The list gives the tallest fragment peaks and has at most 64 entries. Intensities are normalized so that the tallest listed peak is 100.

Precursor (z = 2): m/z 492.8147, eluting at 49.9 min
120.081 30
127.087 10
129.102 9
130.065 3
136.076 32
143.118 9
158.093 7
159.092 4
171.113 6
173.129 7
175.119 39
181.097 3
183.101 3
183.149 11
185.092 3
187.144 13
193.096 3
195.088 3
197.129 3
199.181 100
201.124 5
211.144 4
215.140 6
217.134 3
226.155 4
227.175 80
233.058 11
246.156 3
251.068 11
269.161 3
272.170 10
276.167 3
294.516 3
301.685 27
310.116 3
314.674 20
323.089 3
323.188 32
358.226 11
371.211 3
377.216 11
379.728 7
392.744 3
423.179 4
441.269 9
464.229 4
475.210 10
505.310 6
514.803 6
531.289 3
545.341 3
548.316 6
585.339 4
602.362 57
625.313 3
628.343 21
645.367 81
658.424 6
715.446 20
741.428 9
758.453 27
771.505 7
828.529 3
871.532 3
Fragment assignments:
158.093  y1-NH3
175.119  y1
183.149  LP-CO internal
199.181  a2
211.144  LP internal
227.175  b2
269.161  PK[+43.0058] internal
276.167  y2
314.674  y5-NH3^2
323.188  y5^2
377.216  y3
379.728  y6^2
531.289  y4-NH3
548.316  y4
628.343  y5-NH3
645.367  y5
741.428  y6-NH3
758.453  y6
871.532  y7
First choice: LLLPK[+43.0058]TTR
How sure: very likely, 90%
Alternative assignments: none close
Modifications: carbamylation on K5
Molecular formula: C44H81N13O12
Monoisotopic mass: 983.6128 Da
Error: +2.1 ppm
Matched intensity: 55%
Bonds covered: 7 of 7
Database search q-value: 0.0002
Source protein: D-glutamate cyclase-like C-terminal domain-containing protein (PTSG_03849, F2U5K1)
Organism: Salpingoeca rosetta
Residues whose order the peaks leave open: none

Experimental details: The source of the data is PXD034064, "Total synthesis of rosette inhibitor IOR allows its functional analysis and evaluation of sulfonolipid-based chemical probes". Enzymatic digestion was performed using trypsin.